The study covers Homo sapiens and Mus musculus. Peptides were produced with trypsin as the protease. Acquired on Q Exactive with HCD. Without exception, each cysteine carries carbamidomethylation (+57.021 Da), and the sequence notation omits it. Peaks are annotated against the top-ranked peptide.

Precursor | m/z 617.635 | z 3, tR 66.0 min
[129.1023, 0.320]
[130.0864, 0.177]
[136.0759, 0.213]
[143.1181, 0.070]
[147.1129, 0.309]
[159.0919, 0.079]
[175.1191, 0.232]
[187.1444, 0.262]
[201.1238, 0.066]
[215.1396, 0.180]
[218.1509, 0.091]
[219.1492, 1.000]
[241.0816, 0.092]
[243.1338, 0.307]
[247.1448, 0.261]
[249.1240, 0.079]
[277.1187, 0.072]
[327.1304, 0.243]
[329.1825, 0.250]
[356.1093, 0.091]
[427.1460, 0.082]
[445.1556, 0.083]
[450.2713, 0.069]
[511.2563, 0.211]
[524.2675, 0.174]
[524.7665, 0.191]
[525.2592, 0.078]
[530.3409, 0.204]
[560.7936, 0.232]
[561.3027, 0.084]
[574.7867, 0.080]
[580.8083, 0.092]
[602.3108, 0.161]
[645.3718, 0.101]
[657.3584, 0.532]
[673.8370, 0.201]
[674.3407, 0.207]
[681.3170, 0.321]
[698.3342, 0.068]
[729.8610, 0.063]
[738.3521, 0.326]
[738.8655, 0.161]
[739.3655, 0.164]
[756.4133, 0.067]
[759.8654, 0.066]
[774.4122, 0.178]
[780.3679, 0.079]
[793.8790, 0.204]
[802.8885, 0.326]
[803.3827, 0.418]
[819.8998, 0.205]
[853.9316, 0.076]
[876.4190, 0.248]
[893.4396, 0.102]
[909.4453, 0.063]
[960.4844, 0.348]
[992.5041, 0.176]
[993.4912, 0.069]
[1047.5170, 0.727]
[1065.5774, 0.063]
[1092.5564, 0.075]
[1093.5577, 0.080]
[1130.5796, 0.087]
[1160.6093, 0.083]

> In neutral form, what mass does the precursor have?
First m/z − 1.00728, then × 3: 1849.883 Da.

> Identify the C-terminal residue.
Arginine, written R.

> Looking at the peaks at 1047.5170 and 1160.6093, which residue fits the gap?
Gap 113.0923: leucine or isoleucine (L/I), residue mass 113.0841.

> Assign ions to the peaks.
y(1) +R at 175.12 | y(4) +KLN at 530.34 | y(5) +D at 645.37 | y(6) +E at 774.41 | y(7) +W at 960.48 | y(8) +S at 1047.52 | y(8)^2 at 524.27 | y(9) +L at 1160.61 | y(9)^2 at 580.81 | y(11)^2 +DA at 673.84 | y(12)^2 +E at 738.35 | y(13)^2 +E at 802.89 | y(14)^2 +F at 876.42 | b(2) +VF at 247.14 | y(6)-H2O at 756.41 | y(12)-NH3^2 at 729.86 | y(13)-H2O^2 at 793.88 | a(2) at 219.15 | int LS at 201.12 | int FE-CO at 249.12 | int FE at 277.12 | int EEDA at 445.16 | Imm-W at 159.09 | y(8)^2 13C at 524.77 | y(11)^2 13C at 674.34

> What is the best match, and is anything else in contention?
1) VFEEDALSWEDKLNR	99%